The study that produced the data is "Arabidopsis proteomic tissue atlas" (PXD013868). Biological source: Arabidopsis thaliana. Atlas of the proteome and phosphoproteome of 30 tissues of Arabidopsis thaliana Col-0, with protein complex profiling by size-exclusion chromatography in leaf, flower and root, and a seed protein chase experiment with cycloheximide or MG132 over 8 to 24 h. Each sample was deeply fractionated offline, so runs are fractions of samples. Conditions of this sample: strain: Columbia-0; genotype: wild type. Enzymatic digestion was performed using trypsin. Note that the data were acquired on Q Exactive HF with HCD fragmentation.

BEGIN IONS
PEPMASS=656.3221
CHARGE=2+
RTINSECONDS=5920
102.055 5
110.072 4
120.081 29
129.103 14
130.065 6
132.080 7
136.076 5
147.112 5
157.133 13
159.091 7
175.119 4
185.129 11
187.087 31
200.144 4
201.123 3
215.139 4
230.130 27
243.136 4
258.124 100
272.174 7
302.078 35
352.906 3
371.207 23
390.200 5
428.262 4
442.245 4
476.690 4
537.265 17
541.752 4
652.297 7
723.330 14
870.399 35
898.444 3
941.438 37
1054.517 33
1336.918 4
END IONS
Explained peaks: {"imm. F": 120.081, "y(1)-H2O": 129.103, "y(1)": 147.112, "LA-CO internal": 157.133, "imm. W": 159.091, "LA internal": 185.129, "a(2)": 230.130, "b(2)": 258.124, "b(3)": 371.207, "y(3)": 390.200, "b(4)": 442.245, "y(4)": 537.265, "y(5)": 652.297, "y(6)": 723.330, "y(7)": 870.399, "y(8)": 941.438, "y(9)": 1054.517}
Candidates, best first:
1. AWLAFADFQDK (99%)
Chemical formula: C63H86N14O17
Precursor error: +0.1 ppm
Measured neutral mass: 1310.630 Da
Residues whose order the peaks leave open: A1-W2, Q9-D10